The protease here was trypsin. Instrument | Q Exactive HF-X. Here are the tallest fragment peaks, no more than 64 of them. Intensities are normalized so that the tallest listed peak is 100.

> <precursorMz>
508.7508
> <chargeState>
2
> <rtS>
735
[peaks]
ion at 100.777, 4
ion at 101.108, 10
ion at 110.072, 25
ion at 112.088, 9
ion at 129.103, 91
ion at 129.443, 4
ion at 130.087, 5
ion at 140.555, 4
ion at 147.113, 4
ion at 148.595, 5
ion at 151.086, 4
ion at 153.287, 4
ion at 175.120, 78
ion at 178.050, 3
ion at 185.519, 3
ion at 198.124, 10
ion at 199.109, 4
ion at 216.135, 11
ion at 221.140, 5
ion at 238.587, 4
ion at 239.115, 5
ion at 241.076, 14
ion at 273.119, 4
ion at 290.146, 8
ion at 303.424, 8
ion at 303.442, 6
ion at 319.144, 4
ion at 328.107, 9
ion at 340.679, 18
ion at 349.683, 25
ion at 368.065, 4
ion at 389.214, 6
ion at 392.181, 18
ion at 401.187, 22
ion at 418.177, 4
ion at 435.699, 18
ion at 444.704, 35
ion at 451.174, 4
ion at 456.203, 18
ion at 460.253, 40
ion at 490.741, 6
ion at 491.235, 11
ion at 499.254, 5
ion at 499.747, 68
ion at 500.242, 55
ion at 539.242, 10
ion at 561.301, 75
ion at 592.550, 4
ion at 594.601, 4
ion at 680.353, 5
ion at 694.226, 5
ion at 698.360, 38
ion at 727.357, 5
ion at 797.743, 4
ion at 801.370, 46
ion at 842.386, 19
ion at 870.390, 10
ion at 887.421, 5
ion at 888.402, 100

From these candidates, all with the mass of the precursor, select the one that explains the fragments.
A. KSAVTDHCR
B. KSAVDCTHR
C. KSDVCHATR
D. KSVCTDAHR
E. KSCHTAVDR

E
Match counts for b and y ions: 7 for A, 7 for B, 7 for C, 7 for D and 16 for E.

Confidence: 99%
Fragment assignments: a1 = 101.108 | imm H = 110.072 | imm R-NH3 = 112.088 | y1 = 175.120 | b2-H2O = 198.124 | b2-NH3 = 199.109 | b2 = 216.135 | HT internal = 239.115 | CH internal = 241.076 | y2-NH3 = 273.119 | y2 = 290.146 | b3 = 319.144 | SCH internal = 328.107 | y6-H2O^2 = 340.679 | y6^2 = 349.683 | y3 = 389.214 | y7-H2O^2 = 392.181 | y7^2 = 401.187 | y8-H2O^2 = 435.699 | y8^2 = 444.704 | b4 = 456.203 | y4 = 460.253 | p-H2O^2 = 499.747 | p-NH3^2 = 500.242 | b5-H2O = 539.242 | y5 = 561.301 | y6-H2O = 680.353 | y6 = 698.360 | b7 = 727.357 | y7 = 801.370 | b8 = 842.386 | y8-H2O = 870.390 | y8 = 888.402